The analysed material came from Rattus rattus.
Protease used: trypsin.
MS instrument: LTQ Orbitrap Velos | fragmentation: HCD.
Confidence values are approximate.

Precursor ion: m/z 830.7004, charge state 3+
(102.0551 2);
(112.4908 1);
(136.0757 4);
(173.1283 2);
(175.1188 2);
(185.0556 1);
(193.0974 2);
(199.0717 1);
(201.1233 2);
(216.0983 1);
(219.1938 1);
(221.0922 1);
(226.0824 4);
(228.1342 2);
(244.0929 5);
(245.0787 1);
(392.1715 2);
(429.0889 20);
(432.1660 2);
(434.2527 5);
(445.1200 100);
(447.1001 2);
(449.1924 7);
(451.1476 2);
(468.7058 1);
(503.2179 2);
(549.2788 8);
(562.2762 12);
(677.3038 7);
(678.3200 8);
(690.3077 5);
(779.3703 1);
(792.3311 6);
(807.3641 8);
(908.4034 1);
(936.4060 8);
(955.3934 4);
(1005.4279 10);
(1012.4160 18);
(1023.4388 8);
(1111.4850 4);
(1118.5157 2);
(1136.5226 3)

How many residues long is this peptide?
Residue count: 19.

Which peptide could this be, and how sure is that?
1. [iTRAQ8plex]-EDEEESLNEVGYDDIGGC[Carbamidomethyl]R 99%

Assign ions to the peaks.
175.1188 -> y(1); 392.1715 -> y(3); 449.1924 -> y(4); 562.2762 -> y(5); 677.3038 -> y(6); 792.3311 -> y(7); 955.3934 -> y(8); 1012.4160 -> y(9); 1111.4850 -> y(10); 434.2527 -> b(1); 549.2788 -> b(2); 678.3200 -> b(3); 807.3641 -> b(4); 936.4060 -> b(5); 1023.4388 -> b(6); 1136.5226 -> b(7); 432.1660 -> y(4)-NH3; 1005.4279 -> b(6)-H2O; 1118.5157 -> b(7)-H2O; 779.3703 -> a(4); 908.4034 -> a(5); 173.1283 -> int(SL-CO); 193.0974 -> int(GY-CO); 201.1233 -> int(SL); 216.0983 -> int(NE-CO); 221.0922 -> int(GY); 226.0824 -> int(NE-H2O); 228.1342 -> int(LN); 244.0929 -> int(NE); 245.0787 -> int(DE); 451.1476 -> int(GYDD); 102.0551 -> imm E; 136.0757 -> imm Y

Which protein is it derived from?
Transitional endoplasmic reticulum ATPase (Vcp, P46462, Rattus norvegicus), residues 192 to 210.

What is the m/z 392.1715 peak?
m/z 392.1715 is identified as y(3), representing the last 3 residues (GCR), charge 1+.

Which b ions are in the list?
b1, b2, b3, b4, b5, b6 and b7.

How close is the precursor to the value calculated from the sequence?
With a calculated m/z of 830.7008, the error comes to -0.5 ppm.